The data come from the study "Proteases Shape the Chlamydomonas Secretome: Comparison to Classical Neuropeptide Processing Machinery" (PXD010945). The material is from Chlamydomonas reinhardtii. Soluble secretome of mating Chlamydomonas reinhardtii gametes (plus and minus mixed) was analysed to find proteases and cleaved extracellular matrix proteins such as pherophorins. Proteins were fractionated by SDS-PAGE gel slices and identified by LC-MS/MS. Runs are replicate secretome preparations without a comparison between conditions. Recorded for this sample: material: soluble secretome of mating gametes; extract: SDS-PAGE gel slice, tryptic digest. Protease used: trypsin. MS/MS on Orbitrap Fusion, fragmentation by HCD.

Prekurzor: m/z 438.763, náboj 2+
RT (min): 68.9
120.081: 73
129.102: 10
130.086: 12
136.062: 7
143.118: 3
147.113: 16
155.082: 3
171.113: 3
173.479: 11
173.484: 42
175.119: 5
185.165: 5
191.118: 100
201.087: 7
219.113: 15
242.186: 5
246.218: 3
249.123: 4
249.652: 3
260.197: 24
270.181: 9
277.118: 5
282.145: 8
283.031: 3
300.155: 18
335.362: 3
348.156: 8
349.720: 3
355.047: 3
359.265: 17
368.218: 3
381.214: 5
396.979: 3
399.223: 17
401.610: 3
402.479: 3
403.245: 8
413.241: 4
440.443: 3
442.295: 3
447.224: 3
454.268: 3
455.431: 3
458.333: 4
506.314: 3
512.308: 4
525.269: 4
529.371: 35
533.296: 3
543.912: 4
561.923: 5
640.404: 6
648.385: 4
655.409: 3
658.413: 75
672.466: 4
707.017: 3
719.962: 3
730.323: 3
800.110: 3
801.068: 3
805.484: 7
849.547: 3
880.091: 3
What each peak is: 147.113 = y1 | 260.197 = y2 | 359.265 = y3 | 458.333 = y4 | 529.371 = y5 | 658.413 = y6 | 805.484 = y7 | 403.245 = y7^2 | 219.113 = b2 | 348.156 = b3 | 129.102 = y1-18 | 130.086 = y1-17 | 242.186 = y2-18 | 640.404 = y6-18 | 191.118 = a2 | 143.118 = int(AV-28) | 171.113 = int(AV) | 201.087 = int(EA) | 249.123 = int(FE-28) | 270.181 = int(AVV) | 277.118 = int(FE) | 282.145 = int(EAV-18) | 300.155 = int(EAV) | 399.223 = int(EAVV) | 447.224 = int(FEAV) | 120.081 = imm F
First choice: AFEAVVLK
P(correct): 0.99
PTMs: none
Molecular formula: C42H69N9O11
Calculated mass: 875.5117 Da
Intensity explained: 74%
Cleavages seen: 7 of 7
From protein: RanBD1 domain-containing protein (CHLRE_01g049550v5, A0A2K3E7Z1)
Location: 558-565
Taxon: Chlamydomonas reinhardtii
Neutral mass: 875.511 Da
Order taken from the database: none